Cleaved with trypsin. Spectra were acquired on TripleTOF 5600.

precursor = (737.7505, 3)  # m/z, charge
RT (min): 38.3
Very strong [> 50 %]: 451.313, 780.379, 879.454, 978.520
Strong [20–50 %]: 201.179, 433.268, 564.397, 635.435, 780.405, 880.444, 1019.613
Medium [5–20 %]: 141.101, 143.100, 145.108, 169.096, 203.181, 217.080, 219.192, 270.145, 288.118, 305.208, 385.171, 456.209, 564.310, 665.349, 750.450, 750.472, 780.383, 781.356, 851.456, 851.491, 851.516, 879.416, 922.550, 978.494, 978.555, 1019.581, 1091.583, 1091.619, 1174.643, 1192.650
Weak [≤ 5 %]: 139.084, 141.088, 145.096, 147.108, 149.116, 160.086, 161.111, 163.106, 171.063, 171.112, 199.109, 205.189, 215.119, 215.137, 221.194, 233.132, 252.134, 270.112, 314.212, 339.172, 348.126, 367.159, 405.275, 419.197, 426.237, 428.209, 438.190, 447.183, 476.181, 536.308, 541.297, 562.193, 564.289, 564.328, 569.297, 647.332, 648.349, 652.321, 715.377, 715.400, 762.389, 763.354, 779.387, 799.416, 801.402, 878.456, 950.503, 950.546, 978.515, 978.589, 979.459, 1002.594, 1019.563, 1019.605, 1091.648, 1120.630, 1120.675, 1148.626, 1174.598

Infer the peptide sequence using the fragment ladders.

The neutral mass of the precursor (m/z 737.7505, 3+) is 2210.230 Da.

Start at 19.018 (water plus a proton) and follow the y series from the C-terminus:
y1 451.313: +432.295 = K(+304.21)
y2 564.397: +113.084 = L/I
y3 635.435: +71.038 = A
y4 750.472: +115.037 = D
y5 851.516: +101.044 = T
y6 922.550: +71.034 = A
y7 1019.605: +97.055 = P
Delta mass, final y ion to intact peptide (MH+): 1191.63 = an unresolved gap

In the b series, reading runs from the N-terminus and begins at a proton (1.007):
b1 433.268: +432.261 = Q with the terminal +304.21
b2 564.310: +131.042 = M
b3 665.349: +101.039 = T
b4 780.383: +115.034 = D
b5 879.454: +99.071 = V
b6 978.520: +99.066 = V
b7 1091.619: +113.099 = L/I
b8 1192.650: +101.031 = T

Match: [iTRAQ8plex]-QMTDVVLTPATDALK[iTRAQ8plex], calculated mass 2210.244 Da. These steps cannot tell L from I.

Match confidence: confident
Assignments:
  879.454 b5
  978.520 b6
  451.313 y1
  433.268 b1
  564.397 y2
  635.435 y3
  851.516 y5
  385.171 int PATD
  1091.619 b7
  564.310 b2
  270.145 int TPA
  851.456 a5
  456.209 int PATDA
  750.472 y4
  1174.643 b8-H2O
  288.118 int ATD
  1192.650 b8
  922.550 y6
  665.349 b3
  780.383 b4
  536.308 a2
  405.275 a1
  252.134 int TPA-H2O
  1019.605 y7
  763.354 b4-NH3
  762.389 b4-H2O
  1120.630 y8
  1002.594 y7-NH3